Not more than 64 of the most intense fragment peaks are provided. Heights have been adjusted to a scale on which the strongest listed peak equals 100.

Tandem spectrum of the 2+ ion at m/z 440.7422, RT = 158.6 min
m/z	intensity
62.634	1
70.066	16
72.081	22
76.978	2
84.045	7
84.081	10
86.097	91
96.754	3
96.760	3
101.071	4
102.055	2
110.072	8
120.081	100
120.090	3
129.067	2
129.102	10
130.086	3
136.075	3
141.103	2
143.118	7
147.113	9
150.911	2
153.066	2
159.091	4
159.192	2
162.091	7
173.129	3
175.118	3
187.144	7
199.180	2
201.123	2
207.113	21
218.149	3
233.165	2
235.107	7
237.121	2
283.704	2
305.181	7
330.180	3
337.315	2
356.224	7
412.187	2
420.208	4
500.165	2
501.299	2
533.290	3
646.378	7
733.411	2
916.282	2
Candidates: {"FSLLDSAK": "99%"}
Modifications: none; Molecular formula: C40H65N9O13; Theoretical neutral mass: 879.4702 Da; Mass error: -0.4 ppm; Intensity explained: 67%; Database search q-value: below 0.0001; Observed mass: 879.470 Da; Order taken from the database: none
Fragment matches:
62.634	1	?
70.066	16	?
72.081	22	?
76.978	2	?
84.045	7	?
84.081	10	imm K-17
86.097	91	imm L/I
96.754	3	?
96.760	3	?
101.071	4	?
102.055	2	?
110.072	8	?
120.081	100	imm F
120.090	3	?
129.067	2	?
129.102	10	y1-18
130.086	3	y1-17
136.075	3	?
141.103	2	?
143.118	7	?
147.113	9	y1
150.911	2	?
153.066	2	?
159.091	4	?
159.192	2	?
162.091	7	?
173.129	3	?
175.118	3	?
187.144	7	?
199.180	2	?
201.123	2	y2-17
207.113	21	a2
218.149	3	y2
233.165	2	?
235.107	7	b2
237.121	2	?
283.704	2	?
305.181	7	y3
330.180	3	b3-18
337.315	2	?
356.224	7	?
412.187	2	?
420.208	4	y4
500.165	2	?
501.299	2	?
533.290	3	y5
646.378	7	y6
733.411	2	y7
916.282	2	?

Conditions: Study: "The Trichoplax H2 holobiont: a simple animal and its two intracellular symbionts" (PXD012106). Source organism: Trichoplax sp. H2. Experimental condition: material: whole animals. The protease used was trypsin. Recorded with HCD fragmentation (instrument: Q Exactive).